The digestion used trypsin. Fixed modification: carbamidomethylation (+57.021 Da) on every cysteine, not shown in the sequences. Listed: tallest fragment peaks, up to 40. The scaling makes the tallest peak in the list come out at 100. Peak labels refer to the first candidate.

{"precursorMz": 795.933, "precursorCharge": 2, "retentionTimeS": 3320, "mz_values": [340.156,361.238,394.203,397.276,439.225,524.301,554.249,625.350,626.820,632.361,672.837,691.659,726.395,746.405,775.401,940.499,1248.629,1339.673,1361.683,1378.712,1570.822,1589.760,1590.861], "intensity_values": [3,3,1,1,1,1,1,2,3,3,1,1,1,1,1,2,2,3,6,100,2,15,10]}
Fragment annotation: 340.156 -> int. PNQ, 361.238 -> y(3), 439.225 -> int. PNQV, 524.301 -> y(4), 554.249 -> int. PNQVD, 625.350 -> y(5), 726.395 -> y(6), 746.405 -> y(13) 2+, 940.499 -> y(8), 1361.683 -> y(12)-NH3, 1378.712 -> y(12), 1590.861 -> p
First choice: VIPNQVDVTTYLTK - almost certain
Mods: none; Matched intensity: 80%; Bond coverage: 7 of 13; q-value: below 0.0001; Residues the ladder does not order: P3-V6, D7-V8, L12-K14